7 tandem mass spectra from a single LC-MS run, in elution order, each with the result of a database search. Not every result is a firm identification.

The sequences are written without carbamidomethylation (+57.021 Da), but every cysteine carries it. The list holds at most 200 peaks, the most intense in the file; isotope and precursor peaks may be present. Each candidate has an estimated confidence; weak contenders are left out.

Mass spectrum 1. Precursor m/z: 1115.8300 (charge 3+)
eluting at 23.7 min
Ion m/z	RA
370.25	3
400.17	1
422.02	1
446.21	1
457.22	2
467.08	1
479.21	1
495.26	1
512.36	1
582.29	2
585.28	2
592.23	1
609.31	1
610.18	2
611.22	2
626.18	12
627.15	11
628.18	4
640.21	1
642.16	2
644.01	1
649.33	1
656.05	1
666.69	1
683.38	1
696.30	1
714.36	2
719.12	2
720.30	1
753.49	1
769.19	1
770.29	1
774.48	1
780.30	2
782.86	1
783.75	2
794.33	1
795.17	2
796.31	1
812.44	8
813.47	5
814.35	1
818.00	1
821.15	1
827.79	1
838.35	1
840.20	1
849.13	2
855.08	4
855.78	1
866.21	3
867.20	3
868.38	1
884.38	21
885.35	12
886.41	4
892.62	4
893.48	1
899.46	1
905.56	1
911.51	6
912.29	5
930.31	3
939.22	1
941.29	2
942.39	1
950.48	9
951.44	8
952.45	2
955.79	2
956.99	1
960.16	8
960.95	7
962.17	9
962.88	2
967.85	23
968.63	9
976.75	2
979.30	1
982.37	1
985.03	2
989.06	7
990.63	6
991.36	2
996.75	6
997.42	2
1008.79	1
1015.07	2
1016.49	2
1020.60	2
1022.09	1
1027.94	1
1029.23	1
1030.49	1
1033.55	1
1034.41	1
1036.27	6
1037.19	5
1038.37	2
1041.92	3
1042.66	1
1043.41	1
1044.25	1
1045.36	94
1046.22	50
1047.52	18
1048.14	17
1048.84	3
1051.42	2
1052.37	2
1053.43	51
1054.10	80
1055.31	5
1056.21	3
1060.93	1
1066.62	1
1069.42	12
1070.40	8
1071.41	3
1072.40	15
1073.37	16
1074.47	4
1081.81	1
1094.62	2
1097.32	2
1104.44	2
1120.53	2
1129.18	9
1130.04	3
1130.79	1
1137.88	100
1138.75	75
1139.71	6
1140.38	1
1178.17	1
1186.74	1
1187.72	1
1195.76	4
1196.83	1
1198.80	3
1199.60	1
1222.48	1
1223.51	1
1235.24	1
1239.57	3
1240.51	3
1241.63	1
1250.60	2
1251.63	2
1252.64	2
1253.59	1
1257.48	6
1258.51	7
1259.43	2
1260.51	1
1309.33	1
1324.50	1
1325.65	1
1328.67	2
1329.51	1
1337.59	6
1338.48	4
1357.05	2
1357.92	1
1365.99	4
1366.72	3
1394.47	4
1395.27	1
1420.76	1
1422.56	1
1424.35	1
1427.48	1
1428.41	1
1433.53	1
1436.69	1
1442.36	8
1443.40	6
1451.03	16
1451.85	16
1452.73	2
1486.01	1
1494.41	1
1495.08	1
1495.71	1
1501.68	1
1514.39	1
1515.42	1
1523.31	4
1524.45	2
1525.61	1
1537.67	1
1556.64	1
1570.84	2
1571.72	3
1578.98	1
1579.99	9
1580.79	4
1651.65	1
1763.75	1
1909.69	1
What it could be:
1) GM(+15.99)P(+15.99)GSPGGP(+15.99)GNDGKPGP(+15.99)P(+15.99)GSQGESGRP(+15.99)GPP(+15.99)GPSGPR - 30%
2) GMP(+15.99)GSP(+15.99)GGP(+15.99)GNDGKPGP(+15.99)P(+15.99)GSQGESGRP(+15.99)GPPGP(+15.99)SGPR - 25%
3) none of these - 45%
The doubt is over which residue is modified.
Peaks accounted for (top candidate): 950.48 is y10 | 626.18 is y13 2+ | 855.08 is y18 2+ | 911.51 is y19 2+ | 967.85 is y20 2+ | 996.75 is y21 2+ | 1045.36 is y22 2+ | 1137.88 is y24 2+ | 962.17 is y31 3+ | 1072.40 is b12 | 1257.48 is b14 | 1120.53 is b25 2+ | 1198.80 is b26 2+ | 1239.57 is b14-H2O | 1240.51 is b14-NH3 | 1048.14 is y34 3+ or b23 2+ | 1241.63 is b14-NH3 M+1

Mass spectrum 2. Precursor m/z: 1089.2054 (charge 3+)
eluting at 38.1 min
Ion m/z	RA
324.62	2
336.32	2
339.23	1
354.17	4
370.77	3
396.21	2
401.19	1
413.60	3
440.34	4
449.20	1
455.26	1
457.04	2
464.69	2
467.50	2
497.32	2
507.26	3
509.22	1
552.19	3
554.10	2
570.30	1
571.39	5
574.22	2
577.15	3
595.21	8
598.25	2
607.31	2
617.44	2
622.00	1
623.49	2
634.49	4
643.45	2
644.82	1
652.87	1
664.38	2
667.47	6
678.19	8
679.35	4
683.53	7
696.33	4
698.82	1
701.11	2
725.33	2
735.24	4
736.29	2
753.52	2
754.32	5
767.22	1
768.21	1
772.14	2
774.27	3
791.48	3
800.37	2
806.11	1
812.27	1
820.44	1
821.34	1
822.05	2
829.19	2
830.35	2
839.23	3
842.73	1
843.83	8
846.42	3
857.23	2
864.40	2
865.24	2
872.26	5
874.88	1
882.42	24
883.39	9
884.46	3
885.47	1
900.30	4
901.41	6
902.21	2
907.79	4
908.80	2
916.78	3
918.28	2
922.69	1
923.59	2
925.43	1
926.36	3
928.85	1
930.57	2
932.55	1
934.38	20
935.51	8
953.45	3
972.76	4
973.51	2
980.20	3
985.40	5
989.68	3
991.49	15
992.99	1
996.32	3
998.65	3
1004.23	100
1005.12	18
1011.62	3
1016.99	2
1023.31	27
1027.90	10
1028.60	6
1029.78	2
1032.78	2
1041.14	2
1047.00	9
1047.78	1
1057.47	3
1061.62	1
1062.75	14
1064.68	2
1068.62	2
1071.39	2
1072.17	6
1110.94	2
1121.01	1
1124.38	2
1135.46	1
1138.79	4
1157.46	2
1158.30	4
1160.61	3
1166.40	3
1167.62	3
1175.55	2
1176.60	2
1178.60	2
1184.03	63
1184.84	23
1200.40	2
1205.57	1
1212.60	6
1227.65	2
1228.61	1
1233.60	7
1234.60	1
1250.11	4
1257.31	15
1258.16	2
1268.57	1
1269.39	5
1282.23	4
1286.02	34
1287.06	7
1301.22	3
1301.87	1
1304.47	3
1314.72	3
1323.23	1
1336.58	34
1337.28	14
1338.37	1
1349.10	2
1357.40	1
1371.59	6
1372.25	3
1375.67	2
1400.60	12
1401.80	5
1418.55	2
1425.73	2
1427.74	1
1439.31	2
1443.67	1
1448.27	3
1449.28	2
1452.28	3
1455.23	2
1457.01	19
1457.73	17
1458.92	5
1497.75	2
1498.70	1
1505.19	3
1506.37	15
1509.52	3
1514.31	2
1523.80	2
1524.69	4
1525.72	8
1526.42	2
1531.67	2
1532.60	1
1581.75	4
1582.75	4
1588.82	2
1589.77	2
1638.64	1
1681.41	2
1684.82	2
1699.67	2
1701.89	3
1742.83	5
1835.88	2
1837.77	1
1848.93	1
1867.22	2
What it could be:
1) GAAGPP(+15.99)GATGFP(+15.99)GAAGRVGPPGP(+15.99)SGNAGPP(+15.99)GPP(+15.99)GPVGK - 35%
2) GAAGPP(+15.99)GATGFP(+15.99)GAAGRVGPP(+15.99)GPSGNAGPPGP(+15.99)P(+15.99)GPVGK - 25%
3) none of these - 40%
The doubt is over which residue is modified.
Peaks accounted for (top candidate): 667.47 is y7 | 934.38 is y10 | 991.49 is y11 | 1233.60 is y14 | 1684.82 is y19 | 1027.90 is y23 2+ | 1184.03 is y27 2+ | 1257.31 is y28 2+ | 1286.02 is y29 2+ | 1336.58 is y30 2+ | 1371.59 is y31 2+ | 1400.60 is y32 2+ | 1457.01 is y33 2+ | 1505.19 is y34 2+ | 1004.23 is y34 3+ | 354.17 is b5 | 595.21 is b8 | 696.33 is b9 | 900.30 is b11 | 1212.60 is b15 | 1524.69 is b18 | 1581.75 is b19 | 791.48 is b19 2+ | 1531.67 is b36 2+ | 882.42 is b11-H2O | 1062.75 is y12 or y24 2+ | 883.39 is b11-H2O M+1 | 935.51 is y10 M+1 | 1234.60 is y14 M+1 | 1582.75 is b19 M+1

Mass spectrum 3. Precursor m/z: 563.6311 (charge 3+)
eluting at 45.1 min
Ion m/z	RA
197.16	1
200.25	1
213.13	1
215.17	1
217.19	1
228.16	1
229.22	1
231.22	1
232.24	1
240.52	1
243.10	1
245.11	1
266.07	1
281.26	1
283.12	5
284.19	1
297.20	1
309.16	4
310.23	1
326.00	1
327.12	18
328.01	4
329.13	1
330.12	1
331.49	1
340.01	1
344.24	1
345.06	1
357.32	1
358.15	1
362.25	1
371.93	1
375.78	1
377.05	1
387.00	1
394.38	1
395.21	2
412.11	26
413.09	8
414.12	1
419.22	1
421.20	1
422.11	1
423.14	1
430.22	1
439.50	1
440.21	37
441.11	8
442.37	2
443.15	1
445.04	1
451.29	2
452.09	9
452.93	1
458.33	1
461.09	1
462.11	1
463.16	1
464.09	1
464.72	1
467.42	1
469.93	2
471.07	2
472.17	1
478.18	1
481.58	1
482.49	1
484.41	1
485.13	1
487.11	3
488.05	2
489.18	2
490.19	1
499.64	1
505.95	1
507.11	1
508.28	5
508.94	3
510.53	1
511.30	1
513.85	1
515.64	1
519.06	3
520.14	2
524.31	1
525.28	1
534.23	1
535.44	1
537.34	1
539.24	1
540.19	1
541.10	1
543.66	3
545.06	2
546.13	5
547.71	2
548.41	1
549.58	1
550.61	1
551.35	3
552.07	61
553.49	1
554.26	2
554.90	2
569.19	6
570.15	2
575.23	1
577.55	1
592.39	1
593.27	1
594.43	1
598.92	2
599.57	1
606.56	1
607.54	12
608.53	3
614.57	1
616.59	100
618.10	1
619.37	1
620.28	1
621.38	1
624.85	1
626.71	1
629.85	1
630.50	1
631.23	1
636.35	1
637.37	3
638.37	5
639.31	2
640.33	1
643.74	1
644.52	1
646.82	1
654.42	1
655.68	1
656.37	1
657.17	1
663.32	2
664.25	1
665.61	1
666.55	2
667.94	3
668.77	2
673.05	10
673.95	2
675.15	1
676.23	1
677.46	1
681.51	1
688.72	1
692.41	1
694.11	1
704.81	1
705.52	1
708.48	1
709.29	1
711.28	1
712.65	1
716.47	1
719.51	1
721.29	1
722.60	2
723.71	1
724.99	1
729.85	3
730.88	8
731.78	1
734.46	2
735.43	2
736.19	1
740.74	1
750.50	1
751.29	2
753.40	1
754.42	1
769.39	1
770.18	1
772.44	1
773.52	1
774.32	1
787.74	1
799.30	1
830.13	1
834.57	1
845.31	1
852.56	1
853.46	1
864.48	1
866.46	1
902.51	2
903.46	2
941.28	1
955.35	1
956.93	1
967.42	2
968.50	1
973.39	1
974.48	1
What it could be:
1) ETNLESLPLVDTHSK(+6.02) - 99%
PTMs: a heavy SILAC label on K15
Bond coverage: 6 of 14
Peaks accounted for: 902.51 is y8 | 452.09 is y8 2+ | 508.28 is y9 2+ | 552.07 is y10 2+ | 616.59 is y11 2+ | 673.05 is y12 2+ | 729.85 is y13 2+ | 487.11 is y13 3+ | 607.54 is y11-H2O 2+ | 327.12 is b3-H2O | 440.21 is b4-H2O | 569.19 is b5-H2O | 570.15 is b5-H2O M+1

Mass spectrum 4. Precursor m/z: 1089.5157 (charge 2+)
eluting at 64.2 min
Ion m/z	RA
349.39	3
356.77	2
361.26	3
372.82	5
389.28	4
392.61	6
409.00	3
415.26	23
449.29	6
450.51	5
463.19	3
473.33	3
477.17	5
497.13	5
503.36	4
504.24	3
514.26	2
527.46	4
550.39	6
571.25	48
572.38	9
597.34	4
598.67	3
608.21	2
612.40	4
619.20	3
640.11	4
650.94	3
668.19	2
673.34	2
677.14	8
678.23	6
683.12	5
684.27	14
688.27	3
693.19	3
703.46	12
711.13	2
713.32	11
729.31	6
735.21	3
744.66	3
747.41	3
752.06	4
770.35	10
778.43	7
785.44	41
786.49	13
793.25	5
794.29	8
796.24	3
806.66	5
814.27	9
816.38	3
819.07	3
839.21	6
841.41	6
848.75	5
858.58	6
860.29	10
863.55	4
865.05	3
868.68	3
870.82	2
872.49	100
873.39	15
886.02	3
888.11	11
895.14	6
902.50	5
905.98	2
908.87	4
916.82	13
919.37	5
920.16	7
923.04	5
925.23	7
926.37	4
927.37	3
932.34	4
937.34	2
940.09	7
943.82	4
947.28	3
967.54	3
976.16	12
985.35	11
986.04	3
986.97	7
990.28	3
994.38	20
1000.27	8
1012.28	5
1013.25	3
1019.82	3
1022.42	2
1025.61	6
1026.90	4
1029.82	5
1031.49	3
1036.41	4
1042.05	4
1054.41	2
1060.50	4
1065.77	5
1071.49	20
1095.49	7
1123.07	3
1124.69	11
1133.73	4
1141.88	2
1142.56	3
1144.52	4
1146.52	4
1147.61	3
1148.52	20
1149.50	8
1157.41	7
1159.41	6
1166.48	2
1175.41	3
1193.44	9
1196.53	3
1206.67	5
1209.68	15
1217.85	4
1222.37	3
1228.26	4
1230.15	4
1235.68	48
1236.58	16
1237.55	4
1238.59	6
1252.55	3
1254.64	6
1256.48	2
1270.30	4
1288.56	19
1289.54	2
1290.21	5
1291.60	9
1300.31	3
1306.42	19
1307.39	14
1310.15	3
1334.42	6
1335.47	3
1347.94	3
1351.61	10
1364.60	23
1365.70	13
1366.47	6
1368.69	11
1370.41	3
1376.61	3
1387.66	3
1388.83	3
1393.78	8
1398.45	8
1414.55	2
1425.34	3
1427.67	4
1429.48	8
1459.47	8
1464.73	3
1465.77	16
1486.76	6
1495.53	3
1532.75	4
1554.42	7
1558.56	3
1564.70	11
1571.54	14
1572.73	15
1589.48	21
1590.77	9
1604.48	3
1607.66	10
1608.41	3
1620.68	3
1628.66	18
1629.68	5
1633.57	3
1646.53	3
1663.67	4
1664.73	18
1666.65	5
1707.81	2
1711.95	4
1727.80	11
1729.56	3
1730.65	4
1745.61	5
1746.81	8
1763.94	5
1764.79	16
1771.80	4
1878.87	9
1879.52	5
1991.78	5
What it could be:
1) FADDTYTESYISTIGVDFK(+6.02) - 99%
PTMs: a heavy SILAC label on K19
Bond coverage: 13 of 18
Peaks accounted for: 415.26 is y3 | 514.26 is y4 | 571.25 is y5 | 684.27 is y6 | 785.44 is y7 | 872.49 is y8 | 985.35 is y9 | 1148.52 is y10 | 1235.68 is y11 | 1364.60 is y12 | 1465.77 is y13 | 1628.66 is y14 | 713.32 is b6 | 814.27 is b7 | 1193.44 is b10 | 1306.42 is b11 | 1607.66 is b14 | 1664.73 is b15 | 1878.87 is b17 | 967.54 is y9-H2O | 796.24 is b7-H2O | 925.23 is b8-H2O | 1012.28 is b9-H2O | 1175.41 is b10-H2O | 1288.56 is b11-H2O | 572.38 is y5 M+1 | 786.49 is y7 M+1 | 873.39 is y8 M+1 | 926.37 is b8-H2O M+1 | 1013.25 is b9-H2O M+1 | 1149.50 is y10 M+1 | 1236.58 is y11 M+1 | 1289.54 is b11-H2O M+1 | 1307.39 is b11 M+1 | 1365.70 is y12 M+1 | 1629.68 is y14 M+1

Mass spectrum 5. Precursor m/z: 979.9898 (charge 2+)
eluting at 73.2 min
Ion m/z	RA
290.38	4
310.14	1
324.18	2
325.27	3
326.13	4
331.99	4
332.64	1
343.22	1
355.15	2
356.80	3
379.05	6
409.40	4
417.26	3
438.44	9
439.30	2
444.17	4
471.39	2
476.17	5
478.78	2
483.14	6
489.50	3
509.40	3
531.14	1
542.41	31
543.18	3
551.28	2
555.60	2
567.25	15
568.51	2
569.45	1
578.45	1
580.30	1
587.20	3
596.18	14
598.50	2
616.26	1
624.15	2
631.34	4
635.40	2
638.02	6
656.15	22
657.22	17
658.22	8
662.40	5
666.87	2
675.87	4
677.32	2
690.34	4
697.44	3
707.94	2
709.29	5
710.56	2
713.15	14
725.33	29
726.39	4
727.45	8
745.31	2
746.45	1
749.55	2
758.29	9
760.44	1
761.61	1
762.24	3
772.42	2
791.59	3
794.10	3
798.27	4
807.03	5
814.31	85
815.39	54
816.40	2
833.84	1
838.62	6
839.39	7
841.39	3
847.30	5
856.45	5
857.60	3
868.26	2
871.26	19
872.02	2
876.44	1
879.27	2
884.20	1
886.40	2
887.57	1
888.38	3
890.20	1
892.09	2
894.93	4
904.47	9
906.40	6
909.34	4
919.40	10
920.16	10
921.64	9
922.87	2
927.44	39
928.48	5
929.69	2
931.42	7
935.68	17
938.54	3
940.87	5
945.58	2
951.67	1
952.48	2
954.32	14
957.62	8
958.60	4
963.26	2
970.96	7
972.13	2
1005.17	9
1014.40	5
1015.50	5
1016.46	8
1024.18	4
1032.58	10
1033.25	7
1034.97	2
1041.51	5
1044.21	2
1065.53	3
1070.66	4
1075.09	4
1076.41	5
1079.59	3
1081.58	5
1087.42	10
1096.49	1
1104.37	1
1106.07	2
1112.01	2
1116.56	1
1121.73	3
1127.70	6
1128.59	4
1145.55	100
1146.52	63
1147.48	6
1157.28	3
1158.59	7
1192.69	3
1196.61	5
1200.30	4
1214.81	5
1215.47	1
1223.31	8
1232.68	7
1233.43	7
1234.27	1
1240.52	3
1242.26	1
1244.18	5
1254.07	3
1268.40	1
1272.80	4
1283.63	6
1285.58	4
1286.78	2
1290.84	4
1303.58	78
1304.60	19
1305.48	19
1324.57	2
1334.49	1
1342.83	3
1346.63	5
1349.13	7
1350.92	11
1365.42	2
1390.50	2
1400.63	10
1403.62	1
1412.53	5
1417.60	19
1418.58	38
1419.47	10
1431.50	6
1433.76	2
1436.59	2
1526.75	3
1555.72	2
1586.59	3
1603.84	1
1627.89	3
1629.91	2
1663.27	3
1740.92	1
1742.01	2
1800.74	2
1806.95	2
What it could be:
1) M(+15.99)QGTLEDQIISANPLLEA - 99%
PTMs: oxidation on M1
Bond coverage: 8 of 17
Peaks accounted for: 331.99 is y3 | 542.41 is y5 | 656.15 is y6 | 727.45 is y7 | 814.31 is y8 | 927.44 is y9 | 1283.63 is y12 | 919.40 is b8 | 1032.58 is b9 | 1145.55 is b10 | 1232.68 is b11 | 1303.58 is b12 | 1417.60 is b13 | 1627.89 is b15 | 709.29 is y7-H2O | 1014.40 is b9-H2O | 1285.58 is b12-H2O | 1400.63 is b13-NH3 | 815.39 is y8 M+1 | 928.48 is y9 M+1 | 1146.52 is b10 M+1 | 1286.78 is b12-H2O M+1 | 1304.60 is b12 M+1

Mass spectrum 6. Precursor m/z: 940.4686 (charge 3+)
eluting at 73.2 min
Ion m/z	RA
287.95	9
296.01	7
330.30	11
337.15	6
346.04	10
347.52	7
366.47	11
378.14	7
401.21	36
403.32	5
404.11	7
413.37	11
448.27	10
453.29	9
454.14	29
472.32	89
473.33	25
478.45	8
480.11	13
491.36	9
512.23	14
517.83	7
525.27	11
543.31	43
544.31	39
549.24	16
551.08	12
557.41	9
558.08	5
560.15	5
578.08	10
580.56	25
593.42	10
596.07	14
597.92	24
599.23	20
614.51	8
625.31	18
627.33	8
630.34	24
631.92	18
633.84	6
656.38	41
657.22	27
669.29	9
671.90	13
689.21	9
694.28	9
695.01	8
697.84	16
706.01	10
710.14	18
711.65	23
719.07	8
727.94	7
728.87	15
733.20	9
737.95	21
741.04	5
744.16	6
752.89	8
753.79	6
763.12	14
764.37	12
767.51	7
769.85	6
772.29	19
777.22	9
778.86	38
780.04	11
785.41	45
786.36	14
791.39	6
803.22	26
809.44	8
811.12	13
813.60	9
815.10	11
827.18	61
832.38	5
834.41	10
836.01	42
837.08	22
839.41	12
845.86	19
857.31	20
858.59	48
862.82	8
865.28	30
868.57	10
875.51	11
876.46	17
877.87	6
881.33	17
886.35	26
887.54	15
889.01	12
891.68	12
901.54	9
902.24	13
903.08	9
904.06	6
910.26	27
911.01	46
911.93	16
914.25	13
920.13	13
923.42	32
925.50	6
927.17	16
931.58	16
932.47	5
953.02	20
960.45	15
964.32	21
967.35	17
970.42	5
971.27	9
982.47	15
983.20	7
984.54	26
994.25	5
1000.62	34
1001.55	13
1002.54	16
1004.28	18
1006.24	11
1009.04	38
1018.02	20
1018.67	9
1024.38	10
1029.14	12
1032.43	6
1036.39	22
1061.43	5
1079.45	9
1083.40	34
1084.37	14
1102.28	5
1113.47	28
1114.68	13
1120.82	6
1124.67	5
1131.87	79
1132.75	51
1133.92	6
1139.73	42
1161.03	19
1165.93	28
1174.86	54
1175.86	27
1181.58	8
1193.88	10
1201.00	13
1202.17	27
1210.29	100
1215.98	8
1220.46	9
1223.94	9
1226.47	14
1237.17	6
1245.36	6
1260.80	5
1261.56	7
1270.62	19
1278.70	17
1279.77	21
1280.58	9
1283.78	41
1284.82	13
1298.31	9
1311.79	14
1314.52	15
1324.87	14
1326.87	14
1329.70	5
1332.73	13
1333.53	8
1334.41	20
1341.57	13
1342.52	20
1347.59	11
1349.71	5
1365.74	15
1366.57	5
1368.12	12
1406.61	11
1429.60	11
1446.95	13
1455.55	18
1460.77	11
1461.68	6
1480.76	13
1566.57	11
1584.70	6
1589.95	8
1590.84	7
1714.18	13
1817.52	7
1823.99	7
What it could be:
1) DGNNTQLSK(+6.02)TEFLSFMNTELAAFTK(+6.02) - 99%
PTMs: a heavy SILAC label on K9 and a heavy SILAC label on K25
Bond coverage: 14 of 24
Peaks accounted for: 401.21 is y3 | 472.32 is y4 | 543.31 is y5 | 656.38 is y6 | 785.41 is y7 | 1000.62 is y9 | 1278.70 is y11 | 1365.74 is y12 | 813.60 is y14 2+ | 877.87 is y15 2+ | 630.34 is b6 | 597.92 is b11 2+ | 1341.57 is b12 | 727.94 is b13 2+ | 1018.02 is b18 2+ | 1174.86 is b21 2+ | 1283.78 is b23 2+ | 1334.41 is b24 2+ | 525.27 is y5-H2O | 1261.56 is y11-NH3 | 836.01 is b15-H2O 2+ | 1009.04 is b18-H2O 2+ | 1210.29 is y21 2+ or b22 2+ | 473.33 is y4 M+1 | 786.36 is y7 M+1 | 1001.55 is y9 M+1 | 1366.57 is y12 M+1

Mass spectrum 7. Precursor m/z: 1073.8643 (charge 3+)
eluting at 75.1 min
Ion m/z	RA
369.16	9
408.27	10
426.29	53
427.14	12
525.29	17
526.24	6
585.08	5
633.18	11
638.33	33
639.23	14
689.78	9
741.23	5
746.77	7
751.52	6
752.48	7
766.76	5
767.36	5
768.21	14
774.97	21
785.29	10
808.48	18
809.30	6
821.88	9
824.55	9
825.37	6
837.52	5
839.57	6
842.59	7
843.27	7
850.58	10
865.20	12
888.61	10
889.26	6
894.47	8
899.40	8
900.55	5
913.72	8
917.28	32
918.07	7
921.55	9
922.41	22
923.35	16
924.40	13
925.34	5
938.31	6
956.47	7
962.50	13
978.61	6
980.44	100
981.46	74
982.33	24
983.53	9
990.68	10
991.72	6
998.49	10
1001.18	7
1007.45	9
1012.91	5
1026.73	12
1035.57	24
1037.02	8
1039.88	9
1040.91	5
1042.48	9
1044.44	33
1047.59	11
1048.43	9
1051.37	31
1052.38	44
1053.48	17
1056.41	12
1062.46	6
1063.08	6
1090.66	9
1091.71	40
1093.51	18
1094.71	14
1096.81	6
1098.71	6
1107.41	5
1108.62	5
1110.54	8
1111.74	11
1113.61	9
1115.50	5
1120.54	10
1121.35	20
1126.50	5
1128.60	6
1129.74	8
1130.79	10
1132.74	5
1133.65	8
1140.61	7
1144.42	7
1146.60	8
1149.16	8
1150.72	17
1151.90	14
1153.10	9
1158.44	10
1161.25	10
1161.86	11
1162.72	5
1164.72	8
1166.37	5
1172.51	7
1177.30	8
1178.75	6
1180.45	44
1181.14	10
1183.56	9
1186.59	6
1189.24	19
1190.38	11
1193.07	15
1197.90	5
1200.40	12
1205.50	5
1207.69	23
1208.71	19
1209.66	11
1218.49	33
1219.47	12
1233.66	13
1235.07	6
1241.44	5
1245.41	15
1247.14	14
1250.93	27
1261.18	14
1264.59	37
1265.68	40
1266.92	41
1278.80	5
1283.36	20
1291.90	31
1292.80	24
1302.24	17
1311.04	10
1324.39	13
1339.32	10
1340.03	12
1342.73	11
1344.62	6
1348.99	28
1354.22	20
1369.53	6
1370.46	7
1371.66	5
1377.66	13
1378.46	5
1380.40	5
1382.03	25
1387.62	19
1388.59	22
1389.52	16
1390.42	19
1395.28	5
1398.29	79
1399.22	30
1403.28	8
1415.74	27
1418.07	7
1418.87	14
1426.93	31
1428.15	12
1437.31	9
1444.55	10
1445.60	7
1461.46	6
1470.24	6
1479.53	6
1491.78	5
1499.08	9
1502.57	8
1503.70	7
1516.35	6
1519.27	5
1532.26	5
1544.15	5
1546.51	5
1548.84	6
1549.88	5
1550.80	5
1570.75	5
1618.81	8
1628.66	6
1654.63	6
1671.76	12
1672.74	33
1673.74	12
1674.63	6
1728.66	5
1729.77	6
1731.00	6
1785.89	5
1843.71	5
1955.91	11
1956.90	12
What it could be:
1) FDGFGGGFGGGLGGGFGGGLGGGLGGGIGDGLLVGSEK(+6.02) - 99%
PTMs: a heavy SILAC label on K38
Bond coverage: 23 of 37
Peaks accounted for: 369.16 is y3 | 426.29 is y4 | 525.29 is y5 | 638.33 is y6 | 808.48 is y8 | 980.44 is y10 | 1093.51 is y11 | 1150.72 is y12 | 1207.69 is y13 | 1264.59 is y14 | 1377.66 is y15 | 1491.78 is y17 | 1548.84 is y18 | 774.97 is y18 2+ | 888.61 is y21 2+ | 917.28 is y22 2+ | 990.68 is y23 2+ | 1047.59 is y25 2+ | 1161.25 is y28 2+ | 1218.49 is y30 2+ | 1348.99 is y33 2+ | 785.29 is b8 | 899.40 is b10 | 956.47 is b11 | 1126.50 is b13 | 1183.56 is b14 | 1387.62 is b16 | 1444.55 is b17 | 1671.76 is b20 | 1728.66 is b21 | 865.20 is b21 2+ | 1785.89 is b22 | 1955.91 is b24 | 1035.57 is b26 2+ | 1120.54 is b28 2+ | 962.50 is y10-H2O | 767.36 is b8-H2O | 938.31 is b11-H2O | 1051.37 is b12-H2O | 1369.53 is b16-H2O | 1291.90 is y31 2+ or b32 2+ | 427.14 is y4 M+1 | 526.24 is y5 M+1 | 639.23 is y6 M+1 | 809.30 is y8 M+1 | 900.55 is b10 M+1 | 981.46 is y10 M+1 | 1094.71 is y11 M+1 | 1151.90 is y12 M+1 | 1208.71 is y13 M+1 | 1378.46 is y15 M+1 | 1445.60 is b17 M+1 | 1549.88 is y18 M+1 | 1729.77 is b21 M+1 | 1956.90 is b24 M+1

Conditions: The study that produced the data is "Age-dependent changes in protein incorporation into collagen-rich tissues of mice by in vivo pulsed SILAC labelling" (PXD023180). Source species: Mus musculus. Bone/cartilage: DTT/IAA, 4 M GuHCl, trypsin; plasma and cryomilled skin: urea/SDS extraction, methanol/chloroform precipitation, trypsin; C18 SPE. Nano-LC (50 cm EASY-Spray, 60 min gradient) on Orbitrap Fusion Lumos or Q Exactive HF. Sample conditions: treatment: pulsed SILAC heavy lysine diet. Digestion: trypsin. Fragmentation by CID. The fragment scans are low resolution (about ±0.5 m/z).